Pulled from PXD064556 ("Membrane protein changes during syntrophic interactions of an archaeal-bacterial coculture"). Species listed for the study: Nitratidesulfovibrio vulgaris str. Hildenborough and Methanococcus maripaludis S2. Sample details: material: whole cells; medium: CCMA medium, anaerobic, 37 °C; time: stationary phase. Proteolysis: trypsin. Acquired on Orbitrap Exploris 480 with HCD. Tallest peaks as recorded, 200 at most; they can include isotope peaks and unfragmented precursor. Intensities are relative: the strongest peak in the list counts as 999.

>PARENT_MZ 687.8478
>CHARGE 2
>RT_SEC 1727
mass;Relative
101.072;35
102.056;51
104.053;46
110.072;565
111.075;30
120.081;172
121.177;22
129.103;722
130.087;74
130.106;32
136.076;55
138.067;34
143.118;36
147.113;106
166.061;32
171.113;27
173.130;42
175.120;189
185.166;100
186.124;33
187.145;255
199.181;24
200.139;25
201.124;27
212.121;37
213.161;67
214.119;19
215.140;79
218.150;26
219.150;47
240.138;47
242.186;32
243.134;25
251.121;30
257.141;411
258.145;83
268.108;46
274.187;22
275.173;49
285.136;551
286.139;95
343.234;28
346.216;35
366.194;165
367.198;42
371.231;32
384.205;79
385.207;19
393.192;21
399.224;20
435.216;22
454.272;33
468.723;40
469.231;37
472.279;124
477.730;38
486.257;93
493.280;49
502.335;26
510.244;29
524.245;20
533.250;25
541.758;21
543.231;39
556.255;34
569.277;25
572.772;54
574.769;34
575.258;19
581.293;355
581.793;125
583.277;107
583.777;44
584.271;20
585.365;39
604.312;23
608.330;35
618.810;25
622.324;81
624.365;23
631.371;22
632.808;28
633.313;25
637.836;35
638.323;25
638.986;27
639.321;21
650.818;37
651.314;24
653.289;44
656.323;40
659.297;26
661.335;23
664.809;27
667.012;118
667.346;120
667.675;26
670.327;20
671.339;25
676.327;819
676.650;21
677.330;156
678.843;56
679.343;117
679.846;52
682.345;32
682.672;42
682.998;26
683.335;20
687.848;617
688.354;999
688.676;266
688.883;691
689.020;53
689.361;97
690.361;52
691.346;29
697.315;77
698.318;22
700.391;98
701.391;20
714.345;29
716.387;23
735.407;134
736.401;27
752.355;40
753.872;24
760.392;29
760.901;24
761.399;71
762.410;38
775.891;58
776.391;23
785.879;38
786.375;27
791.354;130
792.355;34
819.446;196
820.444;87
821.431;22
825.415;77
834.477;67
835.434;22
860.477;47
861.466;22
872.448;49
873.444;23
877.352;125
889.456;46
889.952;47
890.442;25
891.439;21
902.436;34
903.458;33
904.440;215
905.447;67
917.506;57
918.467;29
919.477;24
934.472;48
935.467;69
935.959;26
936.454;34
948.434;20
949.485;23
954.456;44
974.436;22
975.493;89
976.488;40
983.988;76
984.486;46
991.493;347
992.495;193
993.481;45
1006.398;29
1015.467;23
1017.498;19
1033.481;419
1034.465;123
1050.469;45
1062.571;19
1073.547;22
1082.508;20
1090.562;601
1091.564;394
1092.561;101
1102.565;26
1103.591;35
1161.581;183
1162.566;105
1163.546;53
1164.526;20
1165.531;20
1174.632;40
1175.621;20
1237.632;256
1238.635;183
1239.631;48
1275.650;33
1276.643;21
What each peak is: 175.120 y1 +R | 502.335 y4 +TLL | 819.446 y7 +GME | 934.472 y8 +D | 991.493 y9 +G | 1090.562 y10 +V | 1237.632 y11 +F | 285.136 b2 +HF | 384.205 b3 +V | 556.255 b5 +GD | 366.194 b3-H2O | 257.141 a2 | 678.843 parent-H2O++ | 687.848 parent++ | 102.056 Imm-E | 104.053 Imm-M | 110.072 Imm-H | 120.081 Imm-F | 111.075 Imm-H M+1 | 258.145 a2 M+1 | 286.139 b2 M+1 | 367.198 b3-H2O M+1 | 385.207 b3 M+1 | 688.354 parent++ M+1 | 820.444 y7 M+1 | 992.495 y9 M+1 | 1091.564 y10 M+1 | 1092.561 y10 M+2 | 1238.635 y11 M+1 | 1239.631 y11 M+2
Candidate: HFVGDGMETLLR - secure
Chemical formula: C60H95N17O18S; Monoisotopic mass: 1373.6762 Da; Cleavages seen: 7 of 11; Protein: phosphoglycolate phosphatase (DVU_0130, Q72FT3); Position in protein: 44-55; Organism: Nitratidesulfovibrio vulgaris; Measured neutral mass: 1373.681 Da; Residues the ladder does not order: G6-E8, T9-L11
Further peaks fit a co-eluting peptide: MFRFDKEQM(ox)VIEFAGAK, charge 3, m/z 688.35; its peaks: 147.113 y1 | 218.150 y2 | 275.173 y3 | 435.216 b3 | 493.280 y5 | 622.324 y6 | 697.315 b5 | 735.407 y7 | 825.415 b6 | 834.477 y8 | 954.456 b7 | 1082.508 b8